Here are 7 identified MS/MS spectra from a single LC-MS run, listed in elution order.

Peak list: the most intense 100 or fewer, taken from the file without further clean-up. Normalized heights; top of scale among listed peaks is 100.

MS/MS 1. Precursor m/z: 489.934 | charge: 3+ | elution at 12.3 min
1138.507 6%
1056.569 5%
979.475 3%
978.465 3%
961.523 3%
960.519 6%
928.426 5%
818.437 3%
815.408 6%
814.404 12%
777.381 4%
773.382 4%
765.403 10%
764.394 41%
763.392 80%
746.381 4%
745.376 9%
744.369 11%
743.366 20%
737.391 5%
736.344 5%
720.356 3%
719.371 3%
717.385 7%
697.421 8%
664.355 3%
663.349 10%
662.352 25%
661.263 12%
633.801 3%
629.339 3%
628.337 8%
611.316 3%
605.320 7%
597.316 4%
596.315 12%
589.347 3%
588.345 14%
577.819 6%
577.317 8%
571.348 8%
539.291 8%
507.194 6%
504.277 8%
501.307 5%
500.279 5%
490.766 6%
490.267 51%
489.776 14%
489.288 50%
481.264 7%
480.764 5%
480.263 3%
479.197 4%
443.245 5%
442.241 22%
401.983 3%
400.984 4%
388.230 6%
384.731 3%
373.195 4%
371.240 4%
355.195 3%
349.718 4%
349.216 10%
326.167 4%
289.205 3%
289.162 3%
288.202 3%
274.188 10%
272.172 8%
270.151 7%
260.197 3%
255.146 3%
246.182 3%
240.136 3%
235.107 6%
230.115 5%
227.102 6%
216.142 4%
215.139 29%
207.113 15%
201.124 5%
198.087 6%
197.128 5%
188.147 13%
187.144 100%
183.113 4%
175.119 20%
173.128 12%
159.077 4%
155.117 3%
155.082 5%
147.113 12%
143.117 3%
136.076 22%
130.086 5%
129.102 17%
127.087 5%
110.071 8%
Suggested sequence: KDAPPMEKPEVVK 90%
Backbone bonds with an ion: 7 of 12; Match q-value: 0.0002
Fragment assignments:
y(1)-H2O	129.10
y(1)-NH3	130.09
y(1)	147.11
y(3)++	173.13
b(2)-NH3	227.10
y(2)	246.18
y(8)++	480.26
y(5)	571.35
y(10)++	577.32
y(10)++ 13C	577.82
y(9)	1056.57

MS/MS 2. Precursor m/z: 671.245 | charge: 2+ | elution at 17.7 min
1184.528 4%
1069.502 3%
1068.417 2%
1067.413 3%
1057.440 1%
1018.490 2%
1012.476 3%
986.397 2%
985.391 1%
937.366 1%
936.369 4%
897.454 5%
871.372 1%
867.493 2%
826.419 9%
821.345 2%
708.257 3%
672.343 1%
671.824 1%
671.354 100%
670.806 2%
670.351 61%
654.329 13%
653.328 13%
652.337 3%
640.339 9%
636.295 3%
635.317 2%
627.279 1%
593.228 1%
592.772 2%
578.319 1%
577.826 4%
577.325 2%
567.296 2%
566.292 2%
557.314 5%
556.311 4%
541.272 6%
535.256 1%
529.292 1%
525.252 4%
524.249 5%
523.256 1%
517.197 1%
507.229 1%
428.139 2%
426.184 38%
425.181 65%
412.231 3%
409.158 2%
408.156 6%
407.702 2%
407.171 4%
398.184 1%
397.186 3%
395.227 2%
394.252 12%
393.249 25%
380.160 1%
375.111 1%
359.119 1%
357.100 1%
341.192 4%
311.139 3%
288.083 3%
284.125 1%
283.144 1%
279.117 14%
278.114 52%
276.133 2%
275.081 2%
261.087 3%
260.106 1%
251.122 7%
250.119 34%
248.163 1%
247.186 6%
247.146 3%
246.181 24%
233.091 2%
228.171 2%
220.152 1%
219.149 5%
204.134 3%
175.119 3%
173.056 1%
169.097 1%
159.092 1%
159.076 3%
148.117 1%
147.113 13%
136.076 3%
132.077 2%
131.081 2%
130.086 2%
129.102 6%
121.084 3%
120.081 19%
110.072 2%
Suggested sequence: NC(cam)MDIDEC(cam)ER 90%
Backbone bonds with an ion: 6 of 9; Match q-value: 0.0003
Fragment assignments:
y(1)	175.12
b(2)	275.08
y(4)	593.23
y(5)	708.26
y(6)	821.35
y(7)	936.37
y(7) 13C	937.37
y(8)	1067.41
y(8) 13C	1068.42

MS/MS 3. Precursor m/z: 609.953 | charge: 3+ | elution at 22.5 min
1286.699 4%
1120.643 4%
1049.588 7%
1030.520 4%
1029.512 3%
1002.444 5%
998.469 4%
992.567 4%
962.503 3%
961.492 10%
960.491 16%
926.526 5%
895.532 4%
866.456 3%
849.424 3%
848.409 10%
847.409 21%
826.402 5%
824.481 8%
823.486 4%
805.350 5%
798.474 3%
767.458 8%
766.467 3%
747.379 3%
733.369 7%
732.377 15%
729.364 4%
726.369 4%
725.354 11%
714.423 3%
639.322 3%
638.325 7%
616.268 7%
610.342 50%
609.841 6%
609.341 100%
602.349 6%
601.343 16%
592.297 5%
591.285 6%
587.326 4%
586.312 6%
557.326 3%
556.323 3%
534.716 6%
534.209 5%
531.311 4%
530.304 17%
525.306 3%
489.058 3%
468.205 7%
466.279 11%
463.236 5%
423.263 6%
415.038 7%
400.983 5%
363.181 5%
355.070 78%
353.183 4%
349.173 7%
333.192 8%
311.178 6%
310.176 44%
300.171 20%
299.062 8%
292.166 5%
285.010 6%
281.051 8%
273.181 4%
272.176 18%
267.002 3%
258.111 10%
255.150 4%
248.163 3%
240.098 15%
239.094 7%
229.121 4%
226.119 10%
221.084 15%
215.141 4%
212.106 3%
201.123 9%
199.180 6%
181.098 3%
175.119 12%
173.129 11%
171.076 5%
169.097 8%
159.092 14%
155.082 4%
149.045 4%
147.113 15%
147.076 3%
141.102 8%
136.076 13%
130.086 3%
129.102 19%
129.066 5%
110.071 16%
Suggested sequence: SLYHDITGDTSGDYRK 99%
Backbone bonds with an ion: 9 of 15; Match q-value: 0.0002
Fragment assignments:
immonium H	110.07
y(1)-H2O	129.10
y(1)-NH3	130.09
immonium Y	136.08
y(1)	147.11
a(2)	173.13
b(2)	201.12
y(6)++	363.18
y(3)	466.28
b(5)	616.27
y(5)	638.33
y(6)	725.35
b(6)	729.36
y(14)-H2O++	805.35
y(7)	826.40
y(9)	998.47
b(9)	1002.44

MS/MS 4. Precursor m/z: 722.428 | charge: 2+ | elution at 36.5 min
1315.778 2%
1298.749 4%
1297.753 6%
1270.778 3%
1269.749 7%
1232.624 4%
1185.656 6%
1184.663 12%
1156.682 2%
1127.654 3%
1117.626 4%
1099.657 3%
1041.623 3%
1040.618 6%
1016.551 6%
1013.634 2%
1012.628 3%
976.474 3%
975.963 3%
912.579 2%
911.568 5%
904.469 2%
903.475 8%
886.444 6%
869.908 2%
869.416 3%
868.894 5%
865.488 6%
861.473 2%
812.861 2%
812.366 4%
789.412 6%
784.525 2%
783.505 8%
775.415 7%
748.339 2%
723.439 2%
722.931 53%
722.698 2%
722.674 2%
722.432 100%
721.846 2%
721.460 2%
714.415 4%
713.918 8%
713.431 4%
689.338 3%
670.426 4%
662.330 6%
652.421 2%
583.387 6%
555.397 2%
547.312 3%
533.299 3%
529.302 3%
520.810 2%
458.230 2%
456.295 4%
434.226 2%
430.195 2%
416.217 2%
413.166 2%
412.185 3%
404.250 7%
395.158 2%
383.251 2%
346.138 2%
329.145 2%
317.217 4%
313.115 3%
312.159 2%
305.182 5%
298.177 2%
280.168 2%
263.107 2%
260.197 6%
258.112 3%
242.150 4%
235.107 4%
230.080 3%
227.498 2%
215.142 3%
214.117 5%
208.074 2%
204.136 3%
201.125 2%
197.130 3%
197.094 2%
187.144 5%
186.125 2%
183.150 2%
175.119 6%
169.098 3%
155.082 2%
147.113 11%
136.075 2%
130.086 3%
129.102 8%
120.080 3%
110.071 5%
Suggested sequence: RLTVLSLQESGLK 99%
Backbone bonds with an ion: 8 of 12; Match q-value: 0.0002
Fragment assignments:
y(1)-H2O	129.10
y(1)-NH3	130.09
y(1)	147.11
y(2)	260.20
y(3)	317.22
b(7)-H2O++	383.25
y(4)	404.25
b(8)++	456.30
b(9)++	520.81
y(5)	533.30
a(5)	555.40
b(5)	583.39
b(6)-H2O	652.42
b(6)	670.43
prec-H2O++	713.43
prec-NH3++	713.92
prec-NH3++ 13C	714.42
prec++	722.43
prec++ 13C	722.93
prec++ 13C2	723.44
b(7)	783.51
y(8)	861.47
b(8)	911.57
b(8) 13C	912.58
b(9)	1040.62
b(9) 13C	1041.62
b(10)	1127.65
y(11)-H2O	1156.68
b(11)	1184.66
b(11) 13C	1185.66
y(12)-H2O	1269.75
b(12)	1297.75
b(12) 13C	1298.75
Probable co-eluting peptide: VNDTIQIDLETGK, charge 2, m/z 723.38; its peaks: y(2) 204.14, b(2) 214.12, y(3) 305.18, b(3) 329.15, b(4) 430.20, y(4) 434.23, y(5) 547.31, y(8) 903.48

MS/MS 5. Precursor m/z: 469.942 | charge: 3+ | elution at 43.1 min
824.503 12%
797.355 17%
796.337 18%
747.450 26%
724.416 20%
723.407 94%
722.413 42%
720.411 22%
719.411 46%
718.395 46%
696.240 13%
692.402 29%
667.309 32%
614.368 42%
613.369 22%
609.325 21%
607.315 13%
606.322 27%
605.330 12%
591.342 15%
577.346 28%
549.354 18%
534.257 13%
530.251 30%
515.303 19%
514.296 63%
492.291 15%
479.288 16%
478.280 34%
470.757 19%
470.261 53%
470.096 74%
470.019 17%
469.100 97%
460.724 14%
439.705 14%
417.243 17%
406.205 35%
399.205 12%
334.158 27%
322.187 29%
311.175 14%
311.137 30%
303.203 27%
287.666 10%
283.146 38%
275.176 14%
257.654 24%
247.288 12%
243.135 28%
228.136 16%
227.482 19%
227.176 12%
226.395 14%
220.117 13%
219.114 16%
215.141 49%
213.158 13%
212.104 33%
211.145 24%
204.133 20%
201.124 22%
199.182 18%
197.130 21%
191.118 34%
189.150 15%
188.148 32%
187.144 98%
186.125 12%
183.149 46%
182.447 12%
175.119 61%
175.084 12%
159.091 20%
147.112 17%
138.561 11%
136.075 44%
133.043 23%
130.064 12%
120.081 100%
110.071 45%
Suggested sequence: AIHVGVIGFPNVGK 99%
Backbone bonds with an ion: 10 of 13; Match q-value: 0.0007
Fragment assignments:
immonium H	110.07
immonium F	120.08
y(1)	147.11
y(2)-H2O	186.13
y(2)	204.13
y(5)++	257.65
y(3)	303.20
b(3)	322.19
y(4)	417.24
b(5)	478.28
b(5) 13C	479.29
y(5)	514.30
y(5) 13C	515.30
b(6)	577.35
y(7)	718.40
b(8)	747.45

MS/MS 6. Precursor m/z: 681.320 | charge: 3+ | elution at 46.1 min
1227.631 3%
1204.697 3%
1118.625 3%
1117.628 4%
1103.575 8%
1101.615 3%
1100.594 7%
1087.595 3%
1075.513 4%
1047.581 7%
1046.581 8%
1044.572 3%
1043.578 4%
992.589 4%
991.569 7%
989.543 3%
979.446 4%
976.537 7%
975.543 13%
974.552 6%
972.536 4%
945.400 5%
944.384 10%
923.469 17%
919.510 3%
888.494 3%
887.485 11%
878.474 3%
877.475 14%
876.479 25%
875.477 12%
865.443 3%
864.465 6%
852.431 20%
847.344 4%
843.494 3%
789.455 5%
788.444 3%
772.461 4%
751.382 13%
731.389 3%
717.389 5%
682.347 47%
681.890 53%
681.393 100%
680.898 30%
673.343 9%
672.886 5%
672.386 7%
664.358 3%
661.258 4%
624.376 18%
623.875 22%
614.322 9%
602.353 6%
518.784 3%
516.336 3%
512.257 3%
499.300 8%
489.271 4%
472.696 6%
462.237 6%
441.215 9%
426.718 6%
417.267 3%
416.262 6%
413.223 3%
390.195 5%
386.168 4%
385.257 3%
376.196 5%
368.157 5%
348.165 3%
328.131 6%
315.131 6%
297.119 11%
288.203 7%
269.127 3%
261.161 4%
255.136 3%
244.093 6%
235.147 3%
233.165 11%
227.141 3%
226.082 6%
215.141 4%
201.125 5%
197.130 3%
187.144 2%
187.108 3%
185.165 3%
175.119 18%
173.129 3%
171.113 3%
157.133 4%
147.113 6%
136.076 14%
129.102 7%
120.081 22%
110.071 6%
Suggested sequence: KNVFVEFYAPWC(cam)GHC(cam)K 90%
Backbone bonds with an ion: 6 of 15; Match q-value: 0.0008
Fragment assignments:
immonium H	110.07
immonium F	120.08
y(1)-H2O	129.10
immonium Y	136.08
y(1)	147.11
y(7)++	472.70
y(5)	661.26
b(6)	717.39
y(6)	847.34
b(7)	864.47
y(7)	944.38
Probable co-eluting peptide: ENAAVSC(cam)LVGALR, charge 2, m/z 680.36; its peaks: y(1) 175.12, b(2) 244.09, y(2) 288.20, b(3) 315.13, b(4) 386.17, y(4) 416.26, y(7) 788.44, y(8) 875.48, y(9) 974.55

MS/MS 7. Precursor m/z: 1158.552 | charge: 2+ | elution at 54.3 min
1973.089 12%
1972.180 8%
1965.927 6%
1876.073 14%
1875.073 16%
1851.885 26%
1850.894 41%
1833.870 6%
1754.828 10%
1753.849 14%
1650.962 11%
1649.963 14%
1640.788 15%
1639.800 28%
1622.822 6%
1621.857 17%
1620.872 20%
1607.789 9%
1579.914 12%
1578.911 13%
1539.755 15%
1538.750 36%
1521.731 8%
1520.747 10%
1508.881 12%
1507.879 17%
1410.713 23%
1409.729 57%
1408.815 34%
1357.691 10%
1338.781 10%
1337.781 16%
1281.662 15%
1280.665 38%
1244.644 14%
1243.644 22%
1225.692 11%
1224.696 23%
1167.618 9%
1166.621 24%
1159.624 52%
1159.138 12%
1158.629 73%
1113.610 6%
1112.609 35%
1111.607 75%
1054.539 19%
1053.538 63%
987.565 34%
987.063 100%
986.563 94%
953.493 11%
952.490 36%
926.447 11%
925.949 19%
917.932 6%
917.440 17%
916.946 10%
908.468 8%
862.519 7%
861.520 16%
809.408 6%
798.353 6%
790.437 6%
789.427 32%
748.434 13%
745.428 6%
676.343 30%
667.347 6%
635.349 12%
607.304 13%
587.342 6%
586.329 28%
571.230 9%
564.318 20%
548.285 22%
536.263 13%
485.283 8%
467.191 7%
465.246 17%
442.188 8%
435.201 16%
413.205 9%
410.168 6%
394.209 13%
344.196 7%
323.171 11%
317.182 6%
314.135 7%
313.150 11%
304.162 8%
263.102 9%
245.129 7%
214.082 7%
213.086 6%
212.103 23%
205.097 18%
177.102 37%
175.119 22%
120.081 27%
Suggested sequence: FPVFSMSYNPAENAVLLC(cam)TR 90%
Backbone bonds with an ion: 7 of 19; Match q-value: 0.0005
Fragment assignments:
immonium F	120.08
y(1)	175.12
b(2)	245.13
b(3)	344.20
y(11)	1243.64
y(11) 13C	1244.64
y(12)	1357.69
y(13)	1520.75
y(14)	1607.79

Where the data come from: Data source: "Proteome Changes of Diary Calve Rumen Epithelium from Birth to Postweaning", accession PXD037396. The sample was prepared from Bos taurus. The digestion used trypsin. The instrument was Q Exactive HF, and the fragmentation method was HCD.